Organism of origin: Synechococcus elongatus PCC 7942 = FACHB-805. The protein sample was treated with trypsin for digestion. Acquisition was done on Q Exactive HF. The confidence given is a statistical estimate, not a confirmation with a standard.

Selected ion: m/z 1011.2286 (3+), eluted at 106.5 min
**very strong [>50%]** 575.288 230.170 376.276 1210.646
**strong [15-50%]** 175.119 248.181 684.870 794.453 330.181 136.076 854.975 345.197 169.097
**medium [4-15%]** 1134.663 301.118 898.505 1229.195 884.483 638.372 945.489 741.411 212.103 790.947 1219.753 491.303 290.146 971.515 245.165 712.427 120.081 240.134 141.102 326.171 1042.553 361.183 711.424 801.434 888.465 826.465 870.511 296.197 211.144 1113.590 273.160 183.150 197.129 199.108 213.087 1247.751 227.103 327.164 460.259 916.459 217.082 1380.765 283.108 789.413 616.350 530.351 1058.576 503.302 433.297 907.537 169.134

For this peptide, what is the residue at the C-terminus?
It is arginine (R).

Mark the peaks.
175.12	y1 +R
290.15	y2 +D
361.18	y3 +A
884.48	y8
971.52	y9 +S
1042.55	y10 +A
1113.59	y11 +A
1210.65	y12 +P
1229.20	y24(2+)
460.26	b2 +[TMT6plex]-TE
575.29	b3 +D
684.87	b10(2+)
741.41	b11(2+) +I
790.95	b12(2+) +V
826.47	b13(2+) +A
854.98	b14(2+) +G
240.13	PAA internal
296.20	PVV internal
327.16	PAAS internal
230.17	intact tag

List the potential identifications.
[TMT6plex]-TEDPRQILADIVAGIPAASPVVVEADR
Conf.: 99%
Could also be: none close